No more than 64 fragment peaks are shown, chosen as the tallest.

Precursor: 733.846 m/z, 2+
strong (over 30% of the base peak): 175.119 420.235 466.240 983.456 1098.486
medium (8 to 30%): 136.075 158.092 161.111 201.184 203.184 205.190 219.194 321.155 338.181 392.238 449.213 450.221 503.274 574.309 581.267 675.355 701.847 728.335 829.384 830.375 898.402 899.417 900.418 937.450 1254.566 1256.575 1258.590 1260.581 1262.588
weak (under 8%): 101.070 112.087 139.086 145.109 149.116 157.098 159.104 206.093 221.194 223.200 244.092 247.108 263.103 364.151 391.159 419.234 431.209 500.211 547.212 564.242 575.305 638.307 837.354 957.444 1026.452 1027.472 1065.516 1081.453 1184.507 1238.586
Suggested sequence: [iTRAQ8plex]-DM[Oxidation]ATFDQYR (99%)
Chemical formula: C56[13C]7H95N16[15N]O21S; Bond coverage: 8 of 8; Taxon: Phaeodactylum tricornutum; Stretches of unproven order: none
Peak identities:
  175.119 y1+
  338.181 y2+
  466.240 y3+
  581.267 y4+
  728.335 y5+
  829.384 y6+
  900.418 y7+
  420.235 b1+
  638.307 b3+
  158.092 y1-NH3+
  321.155 y2-NH3+
  449.213 y3-NH3+
  564.242 y4-NH3+
  983.456 y8-CH4SO+
  503.274 b2-CH4SO+
  574.309 b3-CH4SO+
  937.450 b6-CH4SO+
  1065.516 b7-CH4SO+
  392.238 a1+
  701.847 precursor-CH4SO++
  244.092 int. DQ
  263.103 int. FD
  364.151 int. TFD
  391.159 int. FDQ
  101.070 imm. Q
  112.087 imm. R-NH3
  136.075 imm. Y

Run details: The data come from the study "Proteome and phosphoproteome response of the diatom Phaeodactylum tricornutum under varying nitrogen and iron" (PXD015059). In terms of species, the sample is from Phaeodactylum tricornutum. The diatom Phaeodactylum tricornutum was grown under varying iron levels over a diel cycle, or under short-term nitrogen changes with different nitrogen sources. The proteome and phosphoproteome were profiled with iTRAQ labelling to find phosphorylation changes tied to nutrient status. Sample conditions: material: cells. Protease used: trypsin. Measured on LTQ Orbitrap Velos.